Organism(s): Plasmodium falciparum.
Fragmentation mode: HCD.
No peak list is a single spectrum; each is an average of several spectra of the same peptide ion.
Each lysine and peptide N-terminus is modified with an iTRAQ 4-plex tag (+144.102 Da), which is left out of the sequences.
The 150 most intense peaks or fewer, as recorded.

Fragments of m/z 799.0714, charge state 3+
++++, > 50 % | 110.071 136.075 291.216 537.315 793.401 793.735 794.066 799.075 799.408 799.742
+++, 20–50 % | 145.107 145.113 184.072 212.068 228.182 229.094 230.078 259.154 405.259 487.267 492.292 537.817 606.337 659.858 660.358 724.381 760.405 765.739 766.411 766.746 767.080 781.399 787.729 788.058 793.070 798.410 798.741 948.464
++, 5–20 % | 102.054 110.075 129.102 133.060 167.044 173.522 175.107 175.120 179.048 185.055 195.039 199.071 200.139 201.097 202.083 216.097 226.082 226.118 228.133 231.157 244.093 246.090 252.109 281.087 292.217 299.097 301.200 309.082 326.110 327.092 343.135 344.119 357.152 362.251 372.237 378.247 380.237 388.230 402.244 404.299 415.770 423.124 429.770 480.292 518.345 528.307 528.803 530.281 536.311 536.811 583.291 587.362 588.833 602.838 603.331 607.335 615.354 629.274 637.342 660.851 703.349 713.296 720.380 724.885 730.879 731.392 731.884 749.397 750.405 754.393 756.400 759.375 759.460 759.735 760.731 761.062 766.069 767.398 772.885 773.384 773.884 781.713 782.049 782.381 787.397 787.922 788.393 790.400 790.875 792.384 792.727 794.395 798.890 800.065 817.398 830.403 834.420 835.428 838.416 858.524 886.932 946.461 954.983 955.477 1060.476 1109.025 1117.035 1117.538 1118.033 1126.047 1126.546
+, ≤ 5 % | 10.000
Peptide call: NLDKVTNMNENNNNSNK
Conf.: 99%
Lower-ranked matches: nothing close
Molecular formula: C88[13C]9H163N30[15N]3O35S
Theoretical neutral mass: 2394.1923 Da
Intensity explained: 55%
Bond coverage: 16 of 16
Residues whose order the peaks leave open: none
Peaks accounted for: 291.216 [y1], 405.259 [y2], 492.292 [y3], 606.337 [y4], 720.380 [y5], 834.420 [y6], 948.464 [y7], 954.983 [y14(2+)], 259.154 [b1], 372.237 [b2], 487.267 [b3], 759.460 [b4], 380.237 [b4(2+)], 858.524 [b5], 429.770 [b5(2+)], 480.292 [b6(2+)], 537.315 [b7(2+)], 602.838 [b8(2+)], 659.858 [b9(2+)], 724.381 [b10(2+)], 781.399 [b11(2+)], 838.416 [b12(2+)], 388.230 [y2-17], 703.349 [y5-17], 817.398 [y6-17], 1060.476 [y8-17], 946.461 [y14-17(2+)], 528.307 [b7-18(2+)], 528.803 [b7-17(2+)], 772.885 [b11-17(2+)], 886.932 [b13-17(2+)], 231.157 [a1], 793.070 [precursor-18(3+)], 793.401 [precursor-17(3+)], 799.075 [precursor(3+)], 184.072 [internal NS-18], 201.097 [internal NN-28], 202.083 [internal NS], 216.097 [internal TN], 226.082 [internal NE-18], 229.094 [internal NN], 244.093 [internal NE], 246.090 [internal NM], 343.135 [internal NNN], 587.362 [internal KVTN], 102.054 [imm(E)], 145.107 [whole tag], 292.217 [y1 iso1], 537.817 [b7(2+) iso1], 603.331 [b8(2+) iso1], 607.335 [y4 iso1], 660.358 [b9(2+) iso1], 660.851 [b9(2+) iso2], 724.885 [b10(2+) iso1], 773.384 [b11-17(2+) iso1], 773.884 [b11-17(2+) iso2], 793.735 [precursor-17(3+) iso1], 794.066 [precursor-17(3+) iso2], 794.395 [precursor-17(3+) iso3], 799.408 [precursor(3+) iso1], 799.742 [precursor(3+) iso2], 800.065 [precursor(3+) iso3], 835.428 [y6 iso1], 955.477 [y14(2+) iso1]